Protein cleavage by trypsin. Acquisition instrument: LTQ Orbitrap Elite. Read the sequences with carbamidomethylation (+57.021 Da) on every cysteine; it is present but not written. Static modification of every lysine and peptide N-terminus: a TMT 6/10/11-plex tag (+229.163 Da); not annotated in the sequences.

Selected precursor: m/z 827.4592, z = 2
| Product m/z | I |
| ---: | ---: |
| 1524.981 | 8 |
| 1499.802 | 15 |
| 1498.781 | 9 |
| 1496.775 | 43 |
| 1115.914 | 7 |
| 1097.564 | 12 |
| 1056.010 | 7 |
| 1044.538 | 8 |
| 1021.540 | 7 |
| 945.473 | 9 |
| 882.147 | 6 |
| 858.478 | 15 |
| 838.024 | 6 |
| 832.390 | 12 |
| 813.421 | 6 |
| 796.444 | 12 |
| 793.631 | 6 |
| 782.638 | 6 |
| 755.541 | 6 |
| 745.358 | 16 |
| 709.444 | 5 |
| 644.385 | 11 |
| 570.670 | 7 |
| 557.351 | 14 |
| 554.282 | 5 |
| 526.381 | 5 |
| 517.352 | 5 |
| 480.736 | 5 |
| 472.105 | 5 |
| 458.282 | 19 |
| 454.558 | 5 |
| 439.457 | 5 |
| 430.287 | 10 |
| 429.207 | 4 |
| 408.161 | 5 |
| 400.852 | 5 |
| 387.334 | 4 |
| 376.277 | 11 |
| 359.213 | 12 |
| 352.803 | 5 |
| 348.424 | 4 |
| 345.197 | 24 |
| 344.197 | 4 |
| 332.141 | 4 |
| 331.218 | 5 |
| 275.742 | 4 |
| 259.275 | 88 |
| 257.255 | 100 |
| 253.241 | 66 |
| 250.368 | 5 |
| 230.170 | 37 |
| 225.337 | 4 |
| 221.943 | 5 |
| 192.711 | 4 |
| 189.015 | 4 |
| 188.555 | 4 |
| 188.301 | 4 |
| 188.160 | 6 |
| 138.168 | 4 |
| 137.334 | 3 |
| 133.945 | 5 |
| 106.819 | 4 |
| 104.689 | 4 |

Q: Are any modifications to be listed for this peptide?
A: None to report.

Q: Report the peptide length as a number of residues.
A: Length: 10 residues.

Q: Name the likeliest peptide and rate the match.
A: DIVSVDYQEK
Reliability: very strong, 99%

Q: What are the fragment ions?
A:
y1+: 376.277
y4+: 796.444
y7+: 1097.564
b1+: 345.197
b2+: 458.282
b3+: 557.351
b4+: 644.385
b6+: 858.478
b7+: 1021.540
a2+: 430.287
intact tag: 230.170